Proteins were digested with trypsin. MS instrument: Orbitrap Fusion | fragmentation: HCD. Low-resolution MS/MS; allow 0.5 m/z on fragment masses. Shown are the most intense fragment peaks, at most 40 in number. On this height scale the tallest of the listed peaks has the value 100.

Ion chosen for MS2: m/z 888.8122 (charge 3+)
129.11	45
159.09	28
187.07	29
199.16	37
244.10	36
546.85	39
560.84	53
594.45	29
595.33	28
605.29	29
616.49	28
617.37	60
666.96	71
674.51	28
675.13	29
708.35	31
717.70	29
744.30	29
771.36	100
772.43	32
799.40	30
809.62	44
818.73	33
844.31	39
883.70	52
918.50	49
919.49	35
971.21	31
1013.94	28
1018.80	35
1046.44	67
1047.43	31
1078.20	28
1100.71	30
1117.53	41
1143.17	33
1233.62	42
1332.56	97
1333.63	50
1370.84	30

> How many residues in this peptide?
Length: 23 residues.

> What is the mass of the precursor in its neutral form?
2663.415 Da [(m/z − 1.00728) × 3].

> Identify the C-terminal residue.
The residue is lysine (K).

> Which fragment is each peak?
674.51 y5
771.36 y6
918.50 y7
1046.44 y8
1117.53 y9
616.49 y10++
1018.80 y18++
799.40 b7
560.84 b10++
1233.62 b11
617.37 b11++
717.70 b13++
129.11 y1-H2O
1078.20 y19-H2O++
199.16 a2
666.96 y11++ or b12++
1332.56 y11 or b12
772.43 y6 M+1
919.49 y7 M+1
1047.43 y8 M+1

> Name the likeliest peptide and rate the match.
{"LLHQHGISSFLVTNAQFPEEIRK": "almost certain"}

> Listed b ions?
b7, b10, b11 and b13.

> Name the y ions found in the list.
y5, y6, y7, y8, y9, y10 and y18.

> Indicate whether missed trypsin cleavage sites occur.
Count: 1. Location: after R22.